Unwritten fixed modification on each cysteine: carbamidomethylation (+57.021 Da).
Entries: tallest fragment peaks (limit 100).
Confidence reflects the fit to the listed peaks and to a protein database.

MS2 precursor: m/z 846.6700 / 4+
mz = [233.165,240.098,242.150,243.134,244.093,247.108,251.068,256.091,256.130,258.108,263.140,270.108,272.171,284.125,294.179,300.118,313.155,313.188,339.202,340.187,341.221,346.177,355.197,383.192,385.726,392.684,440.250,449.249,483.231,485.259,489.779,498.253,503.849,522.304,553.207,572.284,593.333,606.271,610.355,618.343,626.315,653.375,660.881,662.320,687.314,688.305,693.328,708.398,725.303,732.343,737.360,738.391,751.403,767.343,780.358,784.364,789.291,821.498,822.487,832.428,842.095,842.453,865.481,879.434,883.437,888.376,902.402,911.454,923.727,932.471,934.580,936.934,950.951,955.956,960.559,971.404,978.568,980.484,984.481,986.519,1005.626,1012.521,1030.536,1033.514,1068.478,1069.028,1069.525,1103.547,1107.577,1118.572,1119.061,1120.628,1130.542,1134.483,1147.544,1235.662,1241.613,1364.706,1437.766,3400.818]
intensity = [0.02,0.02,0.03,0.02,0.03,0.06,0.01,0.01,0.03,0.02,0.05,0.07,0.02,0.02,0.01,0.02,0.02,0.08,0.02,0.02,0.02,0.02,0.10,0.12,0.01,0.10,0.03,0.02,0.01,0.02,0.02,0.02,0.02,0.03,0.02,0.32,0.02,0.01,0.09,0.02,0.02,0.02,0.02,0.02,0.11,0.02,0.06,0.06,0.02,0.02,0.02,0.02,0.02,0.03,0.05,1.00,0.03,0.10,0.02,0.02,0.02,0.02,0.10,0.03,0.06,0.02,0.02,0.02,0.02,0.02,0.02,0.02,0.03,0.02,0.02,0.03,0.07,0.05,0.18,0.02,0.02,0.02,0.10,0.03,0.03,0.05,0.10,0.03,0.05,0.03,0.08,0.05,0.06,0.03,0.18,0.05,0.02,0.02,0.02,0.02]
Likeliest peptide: KVPDGLPSALEQLYMEHNNVYTVPDSYFR isolated at M+1
Posterior probability: 75%
Other contenders: KVPDGLPSALEQLYMEHN(deam)NVYTVPDSYFR (5%); KVPDGLPSALEQLYMEHNN(deam)VYTVPDSYFR (5%)
Observed mass: 3382.651 Da (M+1 peak)
Interpreted peaks, taking the likeliest candidate:
784.36 y6
572.28 y4
1147.54 y9
984.48 y8
383.19 int PDGL
687.31 y5
355.20 int GLPS
1069.53 b19++ M+1
392.68 y6++
865.48 b9
610.36 b6
978.57 b10
270.11 int PDG
883.44 y7
1069.03 b19++
1235.66 b12
263.14 int VY
1118.57 b20++
767.34 y6-NH3
256.13 int PSA
242.15 int QL
440.25 b4
1241.61 b22-H2O++
593.33 b6-NH3
240.10 int EQ-H2O
960.56 b10-H2O
243.13 int LE
618.34 b12++
258.11 int EQ
300.12 int PDS
626.32 int PSALEQ
489.78 b10++
485.26 y3

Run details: Origin (species): Homo sapiens. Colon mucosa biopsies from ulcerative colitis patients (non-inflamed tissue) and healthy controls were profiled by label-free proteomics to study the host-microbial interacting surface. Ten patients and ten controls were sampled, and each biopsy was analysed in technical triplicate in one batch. Conditions of this sample: material: colon mucosa biopsy (sigmoid); clinical group: ulcerative colitis (non-inflamed tissue); method: nanoLC C18, Q Exactive Plus, positive DDA, label-free. The enzyme used for digestion was trypsin. Fragmentation mode: HCD.